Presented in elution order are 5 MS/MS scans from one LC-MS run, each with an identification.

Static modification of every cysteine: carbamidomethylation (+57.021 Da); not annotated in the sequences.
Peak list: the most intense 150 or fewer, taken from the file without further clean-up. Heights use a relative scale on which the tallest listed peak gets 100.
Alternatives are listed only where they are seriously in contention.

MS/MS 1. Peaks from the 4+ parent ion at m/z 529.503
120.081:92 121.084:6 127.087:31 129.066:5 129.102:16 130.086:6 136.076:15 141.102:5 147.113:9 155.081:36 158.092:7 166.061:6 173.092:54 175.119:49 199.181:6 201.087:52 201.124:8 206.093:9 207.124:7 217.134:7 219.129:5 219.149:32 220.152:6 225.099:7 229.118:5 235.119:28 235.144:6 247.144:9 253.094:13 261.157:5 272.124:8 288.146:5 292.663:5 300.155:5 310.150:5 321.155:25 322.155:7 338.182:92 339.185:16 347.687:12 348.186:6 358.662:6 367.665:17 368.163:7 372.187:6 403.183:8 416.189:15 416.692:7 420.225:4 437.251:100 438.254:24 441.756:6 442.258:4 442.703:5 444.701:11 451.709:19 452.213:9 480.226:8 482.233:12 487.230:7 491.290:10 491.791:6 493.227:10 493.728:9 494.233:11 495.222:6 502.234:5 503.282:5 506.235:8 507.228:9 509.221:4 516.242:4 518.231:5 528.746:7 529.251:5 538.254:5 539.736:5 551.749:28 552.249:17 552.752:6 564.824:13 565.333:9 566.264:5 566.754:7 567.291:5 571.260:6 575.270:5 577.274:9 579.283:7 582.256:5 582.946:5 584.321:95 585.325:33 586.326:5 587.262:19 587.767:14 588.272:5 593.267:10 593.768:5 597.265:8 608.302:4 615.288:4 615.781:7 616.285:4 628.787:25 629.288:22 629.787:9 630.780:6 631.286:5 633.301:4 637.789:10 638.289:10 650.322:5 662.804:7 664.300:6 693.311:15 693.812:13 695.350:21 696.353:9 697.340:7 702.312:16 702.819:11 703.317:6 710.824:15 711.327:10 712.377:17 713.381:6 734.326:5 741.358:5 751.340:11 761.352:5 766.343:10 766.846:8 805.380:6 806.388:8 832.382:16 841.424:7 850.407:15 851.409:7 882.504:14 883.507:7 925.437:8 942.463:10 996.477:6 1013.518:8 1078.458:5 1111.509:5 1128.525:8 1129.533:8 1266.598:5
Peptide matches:
* AEAPHSSAVHDATEQFVYR	99%
Peak annotations: F immonium 120.081 | F immonium M+1 121.084 | Y immonium 136.076 | y_1-NH3 158.092 | a_2 173.092 | y_1 175.119 | b_2 201.087 | internal-PH-CO 207.124 | y_3++ 219.129 | internal-FV-CO 219.149 | internal-FV-CO M+1 220.152 | internal-HS 225.099 | internal-PH 235.119 | internal-FV 247.144 | internal-HD 253.094 | b_3 272.124 | y_4++ 292.663 | y_2-NH3 321.155 | internal-PHS 322.155 | y_2 338.182 | y_2 M+1 339.185 | y_3-NH3 420.225 | y_3 437.251 | y_3 M+1 438.254 | internal-PHSSA 480.226 | b_10++ 494.233 | b_5 506.235 | b_11++ 551.749 | b_11++ M+1 552.249 | b_11++ M+2 552.752 | y_4-NH3 567.291 | internal-PHSSAV 579.283 | y_15+++ 582.946 | y_4 584.321 | y_4 M+1 585.325 | y_4 M+2 586.326 | b_12++ 587.262 | b_12++ M+1 587.767 | b_12++ M+2 588.272 | b_6 593.267 | y_16+++ 615.288 | b_13-H2O++ 628.787 | b_13-H2O++ M+1 629.288 | b_13-H2O++ M+2 629.787 | y_10++ 633.301 | b_13++ 637.789 | b_13++ M+1 638.289 | b_14-H2O++ 693.311 | b_14-H2O++ M+1 693.812 | y_5-NH3 695.350 | y_5-NH3 M+1 696.353 | b_14++ 702.312 | b_14++ M+1 702.819 | b_14++ M+2 703.317 | y_5 712.377 | y_5 M+1 713.381 | b_8 751.340 | b_15++ 766.343 | b_15++ M+1 766.846 | y_14++ 805.380 | y_6 841.424 | b_9 850.407 | b_9 M+1 851.409 | y_7-NH3 925.437 | y_7 942.463 | y_8-NH3 996.477 | y_8 1013.518 | y_9-NH3 1111.509 | y_9 1128.525 | y_9 M+1 1129.533

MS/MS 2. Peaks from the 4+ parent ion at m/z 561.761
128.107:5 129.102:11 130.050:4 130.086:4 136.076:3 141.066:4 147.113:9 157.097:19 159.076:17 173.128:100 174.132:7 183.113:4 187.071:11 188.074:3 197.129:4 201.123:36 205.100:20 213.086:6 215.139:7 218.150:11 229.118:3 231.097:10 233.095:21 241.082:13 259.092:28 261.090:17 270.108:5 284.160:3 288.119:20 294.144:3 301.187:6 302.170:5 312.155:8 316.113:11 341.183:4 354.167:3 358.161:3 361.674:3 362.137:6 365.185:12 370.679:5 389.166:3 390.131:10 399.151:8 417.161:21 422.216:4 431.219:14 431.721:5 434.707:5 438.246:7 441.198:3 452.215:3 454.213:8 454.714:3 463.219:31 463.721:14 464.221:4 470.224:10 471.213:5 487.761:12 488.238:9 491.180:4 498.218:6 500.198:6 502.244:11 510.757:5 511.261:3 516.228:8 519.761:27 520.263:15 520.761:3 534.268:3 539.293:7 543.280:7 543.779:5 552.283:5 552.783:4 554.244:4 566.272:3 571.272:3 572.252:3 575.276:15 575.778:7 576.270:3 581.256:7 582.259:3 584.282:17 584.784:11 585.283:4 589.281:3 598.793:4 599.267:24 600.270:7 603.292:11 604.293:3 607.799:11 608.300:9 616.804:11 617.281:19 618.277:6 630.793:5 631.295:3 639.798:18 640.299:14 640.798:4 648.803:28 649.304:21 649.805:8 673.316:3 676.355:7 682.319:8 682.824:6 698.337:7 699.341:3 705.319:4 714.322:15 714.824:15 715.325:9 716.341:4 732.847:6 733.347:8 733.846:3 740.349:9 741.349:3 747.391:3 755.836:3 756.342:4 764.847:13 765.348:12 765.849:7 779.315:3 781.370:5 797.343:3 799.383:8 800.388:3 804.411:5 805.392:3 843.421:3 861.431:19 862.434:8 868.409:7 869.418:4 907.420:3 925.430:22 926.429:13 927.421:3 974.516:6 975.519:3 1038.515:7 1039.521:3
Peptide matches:
* TVTGEEVTMEELGGAHTHM(+15.99)AK	99%
Peak annotations: y_1-H2O 129.102 | y_1-NH3 130.086 | internal-TG-H2O 141.066 | y_1 147.113 | internal-TG 159.076 | a_2 173.128 | a_2 M+1 174.132 | b_2-H2O 183.113 | internal-GE 187.071 | internal-GE M+1 188.074 | b_2 201.123 | internal-TM-CO 205.100 | y_2 218.150 | internal-EV 229.118 | internal-EE-CO 231.097 | internal-TM 233.095 | internal-EE-H2O 241.082 | internal-EE 259.092 | internal-ME 261.090 | internal-TGE-H2O 270.108 | b_3-H2O 284.160 | internal-TGE 288.119 | y_3-CH4SO 301.187 | b_3 302.170 | internal-GEE 316.113 | b_4-H2O 341.183 | internal-EEV 358.161 | y_6-H2O++ 361.674 | internal-TME 362.137 | y_3 365.185 | y_6++ 370.679 | internal-MEE 390.131 | internal-TGEE 417.161 | y_9-CH4SO++ 431.219 | y_9-CH4SO++ M+1 431.721 | y_8++ 434.707 | y_4-CH4SO 438.246 | y_9-H2O++ 454.213 | y_9-H2O++ M+1 454.714 | y_9++ 463.219 | y_9++ M+1 463.721 | y_9++ M+2 464.221 | b_5-H2O 470.224 | y_10-CH4SO++ 487.761 | b_5 488.238 | internal-TMEE 491.180 | y_4 502.244 | y_10-H2O++ 510.757 | y_10-H2O++ M+1 511.261 | y_10++ 519.761 | y_10++ M+1 520.263 | y_10++ M+2 520.761 | y_5-CH4SO 539.293 | y_11-CH4SO++ 552.283 | y_11-CH4SO++ M+1 552.783 | y_11-H2O++ 575.276 | y_11-H2O++ M+1 575.778 | y_11-H2O++ M+2 576.270 | y_11++ 584.282 | y_11++ M+1 584.784 | y_11++ M+2 585.283 | a_6 589.281 | b_6-H2O 599.267 | b_6-H2O M+1 600.270 | y_5 603.292 | y_5 M+1 604.293 | y_12-CH4SO++ 616.804 | b_6 617.281 | b_6 M+1 618.277 | y_12-H2O++ 639.798 | y_12-H2O++ M+1 640.299 | y_12-H2O++ M+2 640.798 | y_12++ 648.803 | y_12++ M+1 649.304 | y_12++ M+2 649.805 | y_6-CH4SO 676.355 | y_13-CH4SO++ 682.319 | y_13-CH4SO++ M+1 682.824 | b_7-H2O 698.337 | b_7-H2O M+1 699.341 | y_13-H2O++ 705.319 | y_13++ 714.322 | y_13++ M+1 714.824 | y_13++ M+2 715.325 | b_7 716.341 | y_14-CH4SO++ 732.847 | y_14-CH4SO++ M+1 733.347 | y_14-CH4SO++ M+2 733.846 | y_6 740.349 | y_6 M+1 741.349 | y_7-CH4SO 747.391 | y_14-H2O++ 755.836 | y_14-H2O++ M+1 756.342 | y_14++ 764.847 | y_14++ M+1 765.348 | y_14++ M+2 765.849 | b_8-H2O 799.383 | b_8-H2O M+1 800.388 | y_8-CH4SO 804.411 | y_9-CH4SO 861.431 | y_9-CH4SO M+1 862.434 | y_8 868.409 | y_8 M+1 869.418 | y_9-H2O 907.420 | y_9 925.430 | y_9 M+1 926.429 | y_9 M+2 927.421 | y_10-CH4SO 974.516 | y_10-CH4SO M+1 975.519 | y_10 1038.515 | y_10 M+1 1039.521

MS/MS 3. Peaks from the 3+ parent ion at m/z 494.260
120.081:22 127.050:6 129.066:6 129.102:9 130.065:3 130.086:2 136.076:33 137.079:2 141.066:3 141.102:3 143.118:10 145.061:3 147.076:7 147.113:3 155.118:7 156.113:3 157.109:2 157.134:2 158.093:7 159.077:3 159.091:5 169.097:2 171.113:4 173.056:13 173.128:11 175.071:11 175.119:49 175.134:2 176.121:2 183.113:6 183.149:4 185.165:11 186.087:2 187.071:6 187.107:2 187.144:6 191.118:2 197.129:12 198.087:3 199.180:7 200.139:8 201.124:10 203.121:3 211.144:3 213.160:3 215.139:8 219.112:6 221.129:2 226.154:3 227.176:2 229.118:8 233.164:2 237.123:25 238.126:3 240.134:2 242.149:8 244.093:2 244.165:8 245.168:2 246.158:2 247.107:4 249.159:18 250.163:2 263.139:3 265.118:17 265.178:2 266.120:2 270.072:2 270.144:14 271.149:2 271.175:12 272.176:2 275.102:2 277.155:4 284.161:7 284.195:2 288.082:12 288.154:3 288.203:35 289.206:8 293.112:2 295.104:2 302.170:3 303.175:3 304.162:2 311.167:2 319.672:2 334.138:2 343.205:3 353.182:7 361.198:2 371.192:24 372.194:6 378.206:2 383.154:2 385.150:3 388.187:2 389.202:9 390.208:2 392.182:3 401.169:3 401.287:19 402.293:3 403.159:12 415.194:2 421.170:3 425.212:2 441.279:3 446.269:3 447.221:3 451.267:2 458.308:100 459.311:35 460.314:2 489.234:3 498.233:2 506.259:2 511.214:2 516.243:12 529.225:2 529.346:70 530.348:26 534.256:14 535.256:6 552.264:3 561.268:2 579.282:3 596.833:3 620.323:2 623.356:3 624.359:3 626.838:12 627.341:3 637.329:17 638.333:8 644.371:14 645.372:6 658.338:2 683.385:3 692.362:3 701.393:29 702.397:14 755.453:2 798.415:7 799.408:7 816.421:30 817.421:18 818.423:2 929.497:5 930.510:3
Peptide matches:
* SSITYIDGDAGILR	99%
Peak annotations: internal-AG 129.066 | Y immonium 136.076 | Y immonium M+1 137.079 | internal-GI-CO 143.118 | internal-DG-CO 145.061 | a_2 147.076 | y_1-H2O 157.109 | y_1-NH3 158.093 | internal-DA-CO 159.077 | internal-GI 171.113 | internal-DG 173.056 | internal-SI-CO 173.128 | b_2 175.071 | y_1 175.119 | y_1 M+1 176.121 | internal-SI-H2O 183.113 | internal-DA 187.071 | internal-IT-CO 187.144 | internal-IT-H2O 197.129 | internal-IL-CO 199.180 | internal-SI 201.124 | internal-IT 215.139 | internal-IL 227.176 | internal-ID 229.118 | internal-TY-CO 237.123 | internal-TY-CO M+1 238.126 | internal-AGI 242.149 | internal-GDA 244.093 | internal-TY-H2O 247.107 | internal-YI-CO 249.159 | internal-YI-CO M+1 250.163 | internal-TY 265.118 | y_5++ 265.178 | internal-TY M+1 266.120 | b_3-H2O 270.144 | b_3-H2O M+1 271.149 | y_2-NH3 271.175 | y_2-NH3 M+1 272.176 | internal-YI 277.155 | internal-SIT-H2O 284.161 | internal-GIL 284.195 | internal-DGD 288.082 | b_3 288.154 | y_2 288.203 | y_2 M+1 289.206 | internal-SIT 302.170 | b_4-H2O 371.192 | b_4-H2O M+1 372.194 | internal-ITY 378.206 | b_4 389.202 | b_4 M+1 390.208 | internal-YID 392.182 | internal-IDGD 401.169 | y_3 401.287 | y_3 M+1 402.293 | y_4-NH3 441.279 | y_4 458.308 | y_4 M+1 459.311 | y_4 M+2 460.314 | y_5 529.346 | y_5 M+1 530.348 | b_5-H2O 534.256 | b_5-H2O M+1 535.256 | b_5 552.264 | y_6 644.371 | y_6 M+1 645.372 | y_7-H2O 683.385 | y_7 701.393 | y_7 M+1 702.397 | y_8-H2O 798.415 | y_8-H2O M+1 799.408 | y_8 816.421 | y_8 M+1 817.421 | y_8 M+2 818.423 | y_9 929.497 | y_9 M+1 930.510

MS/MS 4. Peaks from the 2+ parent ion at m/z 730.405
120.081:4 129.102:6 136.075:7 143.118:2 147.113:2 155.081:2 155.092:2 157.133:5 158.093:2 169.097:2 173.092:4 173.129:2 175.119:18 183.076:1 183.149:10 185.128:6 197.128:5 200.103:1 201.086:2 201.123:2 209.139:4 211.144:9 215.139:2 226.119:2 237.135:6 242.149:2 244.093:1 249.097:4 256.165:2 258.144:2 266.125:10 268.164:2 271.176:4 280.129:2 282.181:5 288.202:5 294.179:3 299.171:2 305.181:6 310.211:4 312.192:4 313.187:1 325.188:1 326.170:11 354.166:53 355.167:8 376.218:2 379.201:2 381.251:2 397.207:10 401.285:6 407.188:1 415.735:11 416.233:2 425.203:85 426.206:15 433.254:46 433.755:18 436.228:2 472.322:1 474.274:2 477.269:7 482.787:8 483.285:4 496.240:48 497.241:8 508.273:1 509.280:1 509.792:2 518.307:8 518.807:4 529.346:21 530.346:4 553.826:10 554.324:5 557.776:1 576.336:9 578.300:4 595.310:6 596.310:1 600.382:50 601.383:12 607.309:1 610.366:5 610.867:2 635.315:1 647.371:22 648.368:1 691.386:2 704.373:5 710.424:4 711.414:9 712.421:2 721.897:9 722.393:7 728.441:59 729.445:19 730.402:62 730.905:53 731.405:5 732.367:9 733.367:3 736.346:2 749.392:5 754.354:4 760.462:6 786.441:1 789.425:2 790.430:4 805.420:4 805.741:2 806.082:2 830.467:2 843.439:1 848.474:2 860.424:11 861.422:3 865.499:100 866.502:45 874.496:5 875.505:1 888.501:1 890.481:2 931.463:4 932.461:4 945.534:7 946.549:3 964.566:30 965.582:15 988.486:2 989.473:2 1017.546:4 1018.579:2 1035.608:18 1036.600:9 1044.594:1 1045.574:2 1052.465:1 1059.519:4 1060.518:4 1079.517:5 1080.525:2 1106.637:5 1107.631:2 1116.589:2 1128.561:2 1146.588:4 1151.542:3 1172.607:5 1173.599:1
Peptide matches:
* (-17.03)-QELAAVHQAGALLR	99%
Peak annotations: internal-LA-CO 157.133 | y_1-NH3 158.093 | y_1 175.119 | internal-LA 185.128 | internal-QA 200.103 | internal-VH-CO 209.139 | internal-VH 237.135 | internal-AAV 242.149 | internal-LAA 256.165 | internal-HQ 266.125 | y_2-NH3 271.176 | y_2 288.202 | internal-AGAL 313.187 | a_3 326.170 | b_3 354.166 | b_3 M+1 355.167 | a_4 397.207 | y_3 401.285 | b_4-H2O 407.188 | b_4 425.203 | b_4 M+1 426.206 | y_8++ 433.254 | y_8++ M+1 433.755 | internal-AVHQ 436.228 | y_4 472.322 | y_9-NH3++ 474.274 | y_9++ 482.787 | y_9++ M+1 483.285 | b_5 496.240 | b_5 M+1 497.241 | y_10-NH3++ 509.792 | y_10++ 518.307 | y_10++ M+1 518.807 | y_5 529.346 | y_5 M+1 530.346 | y_11++ 553.826 | y_11++ M+1 554.324 | b_6 595.310 | b_6 M+1 596.310 | y_6 600.382 | y_6 M+1 601.383 | y_12++ 610.366 | y_12++ M+1 610.867 | a_7 704.373 | y_7-NH3 711.414 | y_7-NH3 M+1 712.421 | precursor-NH3++ 721.897 | precursor-NH3++ M+1 722.393 | y_7 728.441 | y_7 M+1 729.445 | precursor++ 730.402 | precursor++ M+1 730.905 | precursor++ M+2 731.405 | b_7 732.367 | b_7 M+1 733.367 | y_8-NH3 848.474 | b_8 860.424 | b_8 M+1 861.422 | y_8 865.499 | y_8 M+1 866.502 | b_9 931.463 | b_9 M+1 932.461 | y_9 964.566 | y_9 M+1 965.582 | b_10 988.486 | y_10-NH3 1018.579 | y_10 1035.608 | y_10 M+1 1036.600 | b_11 1059.519 | b_11 M+1 1060.518 | y_11 1106.637 | y_11 M+1 1107.631 | b_12 1172.607 | b_12 M+1 1173.599
Likely co-fragmented peptide: EAPLTVDKEYVANLAVTASAK (3+, m/z 730.73): y_1 147.113 | b_2 201.086 | y_3 305.181 | y_4 376.218 | y_5 477.269 | y_6 576.336 | y_7 647.371 | y_8 760.462 | y_9 874.496 | y_10 945.534 | y_11 1044.594

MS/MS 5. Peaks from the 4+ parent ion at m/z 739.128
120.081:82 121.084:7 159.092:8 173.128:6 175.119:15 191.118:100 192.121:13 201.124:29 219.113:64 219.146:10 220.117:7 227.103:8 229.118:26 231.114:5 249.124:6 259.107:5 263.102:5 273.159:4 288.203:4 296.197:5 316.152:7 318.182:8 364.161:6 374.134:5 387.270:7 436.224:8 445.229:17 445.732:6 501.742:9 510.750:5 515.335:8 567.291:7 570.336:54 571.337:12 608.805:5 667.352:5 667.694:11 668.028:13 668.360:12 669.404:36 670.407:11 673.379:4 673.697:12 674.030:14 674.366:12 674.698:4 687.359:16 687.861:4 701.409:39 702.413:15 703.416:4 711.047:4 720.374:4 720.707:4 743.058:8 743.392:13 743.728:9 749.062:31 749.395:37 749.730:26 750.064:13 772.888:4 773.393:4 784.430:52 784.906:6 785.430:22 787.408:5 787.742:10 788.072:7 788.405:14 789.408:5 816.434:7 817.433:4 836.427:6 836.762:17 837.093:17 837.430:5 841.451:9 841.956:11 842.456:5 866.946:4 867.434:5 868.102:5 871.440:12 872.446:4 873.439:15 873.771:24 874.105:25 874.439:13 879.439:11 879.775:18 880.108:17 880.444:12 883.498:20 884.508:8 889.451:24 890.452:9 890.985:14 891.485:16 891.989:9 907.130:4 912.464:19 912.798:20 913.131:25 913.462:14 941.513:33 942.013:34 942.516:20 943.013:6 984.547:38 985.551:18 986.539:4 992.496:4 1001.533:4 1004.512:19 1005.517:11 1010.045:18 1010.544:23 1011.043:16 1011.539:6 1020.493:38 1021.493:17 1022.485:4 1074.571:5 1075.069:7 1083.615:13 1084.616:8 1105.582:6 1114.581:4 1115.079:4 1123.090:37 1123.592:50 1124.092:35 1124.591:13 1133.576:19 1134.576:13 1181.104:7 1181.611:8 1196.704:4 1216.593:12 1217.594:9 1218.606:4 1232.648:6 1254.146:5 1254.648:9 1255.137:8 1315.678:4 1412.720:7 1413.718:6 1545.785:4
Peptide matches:
* AFVEFDPEHTVIRPVPDSTDWQVIR	99%
Peak annotations: F immonium 120.081 | F immonium M+1 121.084 | W immonium 159.092 | internal-TV-CO 173.128 | y_1 175.119 | a_2 191.118 | a_2 M+1 192.121 | internal-TV 201.124 | b_2 219.113 | b_2 M+1 220.117 | internal-PE 227.103 | internal-VE 229.118 | internal-FD 263.102 | y_2 288.203 | b_3 318.182 | internal-PEH 364.161 | y_3 387.270 | y_4 515.335 | y_10++ 608.805 | y_17+++ 673.697 | y_17+++ M+1 674.030 | y_17+++ M+2 674.366 | y_17+++ M+3 674.698 | y_5 701.409 | y_5 M+1 702.413 | y_5 M+2 703.416 | y_19+++ 749.062 | y_19+++ M+1 749.395 | y_19+++ M+2 749.730 | y_19+++ M+3 750.064 | y_13++ 784.906 | y_20+++ 787.408 | y_20+++ M+1 787.742 | y_20+++ M+2 788.072 | y_6 816.434 | y_6 M+1 817.433 | y_21+++ 836.427 | y_21+++ M+1 836.762 | y_21+++ M+2 837.093 | y_21+++ M+3 837.430 | y_14++ 841.451 | y_14++ M+1 841.956 | y_14++ M+2 842.456 | y_22+++ 879.439 | y_22+++ M+1 879.775 | y_22+++ M+2 880.108 | y_22+++ M+3 880.444 | b_23+++ 889.451 | y_15++ 890.985 | y_15++ M+1 891.485 | y_15++ M+2 891.989 | y_23+++ 912.464 | y_23+++ M+1 912.798 | y_23+++ M+2 913.131 | y_23+++ M+3 913.462 | y_16++ 941.513 | y_16++ M+1 942.013 | y_16++ M+2 942.516 | y_16++ M+3 943.013 | y_17-NH3++ 1001.533 | y_8 1004.512 | y_8 M+1 1005.517 | y_17++ 1010.045 | y_17++ M+1 1010.544 | y_17++ M+2 1011.043 | y_17++ M+3 1011.539 | y_18++ 1074.571 | y_18++ M+1 1075.069 | y_19-NH3++ 1114.581 | y_19-NH3++ M+1 1115.079 | y_19++ 1123.090 | y_19++ M+1 1123.592 | y_19++ M+2 1124.092 | y_19++ M+3 1124.591 | y_10 1216.593 | y_10 M+1 1217.594 | y_10 M+2 1218.606 | y_21++ 1254.146 | y_21++ M+1 1254.648 | y_21++ M+2 1255.137 | y_11 1315.678 | y_12 1412.720 | y_12 M+1 1413.718
Likely co-fragmented peptide: RVAAAGFDTMLVTVDVPVAGAR (3+, m/z 739.40): y_6 570.336 | y_7 669.404 | b_7 673.379 | y_8 784.430 | b_8 788.405 | y_9 883.498 | y_10 984.547 | b_10 1020.493 | y_11 1083.615 | b_11 1133.576 | y_12 1196.704 | b_12 1232.648

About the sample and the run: The specimen is from Mycobacterium tuberculosis TBR27. Membrane domains of Mycobacterium tuberculosis were separated by sucrose density gradient into the inner membrane domain (IMD) and the conventional plasma membrane-cell wall fraction (PM-CW). Proteomes were compared in biological triplicates. A separate IP experiment used PyrD-HA to purify IMD vesicles, with wild-type as negative control. Sample details: material: inner membrane domain fraction; medium: Middlebrook 7H9 with OADC. The peptides result from digestion with trypsin. For these measurements the instrument was Q Exactive.